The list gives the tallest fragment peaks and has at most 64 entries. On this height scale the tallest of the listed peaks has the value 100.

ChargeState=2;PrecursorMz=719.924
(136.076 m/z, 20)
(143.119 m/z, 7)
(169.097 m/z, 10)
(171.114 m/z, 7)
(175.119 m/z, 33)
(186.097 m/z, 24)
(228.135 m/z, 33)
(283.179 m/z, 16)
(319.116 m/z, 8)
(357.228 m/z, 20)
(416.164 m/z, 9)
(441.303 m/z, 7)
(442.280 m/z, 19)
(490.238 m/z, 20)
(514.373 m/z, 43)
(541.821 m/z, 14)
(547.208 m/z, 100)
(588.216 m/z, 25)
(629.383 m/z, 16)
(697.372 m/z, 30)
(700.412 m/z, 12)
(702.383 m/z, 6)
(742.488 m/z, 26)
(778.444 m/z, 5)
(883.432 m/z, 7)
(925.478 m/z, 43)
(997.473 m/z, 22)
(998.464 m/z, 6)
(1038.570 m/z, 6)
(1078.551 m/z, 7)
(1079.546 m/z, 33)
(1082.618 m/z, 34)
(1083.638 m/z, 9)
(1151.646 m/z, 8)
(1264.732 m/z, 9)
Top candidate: LSRPQDLDLLIR
Estimated confidence: 99%
Also possible: none
PTMs: none; Monoisotopic mass: 1437.8304 Da; Share of listed intensity explained: 38%; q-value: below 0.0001; Observed mass: 1437.833 Da; Order not fixed by the main ion series: L1-R3, P4-D6, L7-D8
Ion assignments: 175.119 y1 +R, 514.373 y4 +LLI, 742.488 y6 +LD, 1082.618 y9 +PQD, 541.821 y9^2, 357.228 b3 +LSR, 697.372 b6 +PQD, 925.478 b8 +LD, 1038.570 b9 +L, 1151.646 b10 +L, 1264.732 b11 +I

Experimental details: The sample was prepared from Brucella abortus. Protein cleavage by trypsin. Instrument for these spectra: Q Exactive.